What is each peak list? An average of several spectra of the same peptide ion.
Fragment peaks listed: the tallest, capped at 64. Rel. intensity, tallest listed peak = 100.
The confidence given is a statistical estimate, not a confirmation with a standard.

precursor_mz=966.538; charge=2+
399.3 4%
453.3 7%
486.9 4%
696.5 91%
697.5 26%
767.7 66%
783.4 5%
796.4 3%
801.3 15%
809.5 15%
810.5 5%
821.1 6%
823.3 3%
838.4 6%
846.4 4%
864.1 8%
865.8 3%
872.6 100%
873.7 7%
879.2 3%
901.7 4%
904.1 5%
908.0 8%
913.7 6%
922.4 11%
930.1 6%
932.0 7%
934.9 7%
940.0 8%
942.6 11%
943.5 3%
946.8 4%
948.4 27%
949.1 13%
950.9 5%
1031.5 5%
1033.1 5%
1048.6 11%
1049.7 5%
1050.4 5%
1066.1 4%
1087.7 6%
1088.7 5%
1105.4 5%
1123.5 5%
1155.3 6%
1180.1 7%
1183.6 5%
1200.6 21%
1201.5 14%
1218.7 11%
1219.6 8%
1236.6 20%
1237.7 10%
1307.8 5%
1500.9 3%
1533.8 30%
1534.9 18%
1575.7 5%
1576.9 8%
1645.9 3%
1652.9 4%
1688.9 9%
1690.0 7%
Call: STPLPEQEQLIPLEIPK
Probability correct: 99%
Modified residues: none | Monoisotopic mass: 1931.0615 Da | Explained intensity: 56% | From protein: RNA polymerase II subunit A C-terminal domain phosphatase (fcp1, Q9P376) | Location: 332-348 | Taxon: Schizosaccharomyces pombe | Order not shown by the fragments: S1-T2, P3-L4, P5-E6, Q7-L10, P12-E14, P16-K17
Identified fragments:
* 399.3 = b4
* 696.5 = y6
* 697.5 = y6 iso1
* 767.7 = y13(2+)
* 809.5 = y7
* 810.5 = y7 iso1
* 872.6 = y15(2+)
* 1123.5 = b10
* 1218.7 = b11-18
* 1236.6 = b11
* 1237.7 = b11 iso1
* 1307.8 = y11
* 1533.8 = y13
* 1534.9 = y13 iso1
* 1575.7 = b14
* 1688.9 = b15
* 1690.0 = b15 iso1

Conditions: Sample origin: Schizosaccharomyces pombe. The method of fragmentation was CID. Fragments were measured at unit resolution, so match them within 0.5 m/z.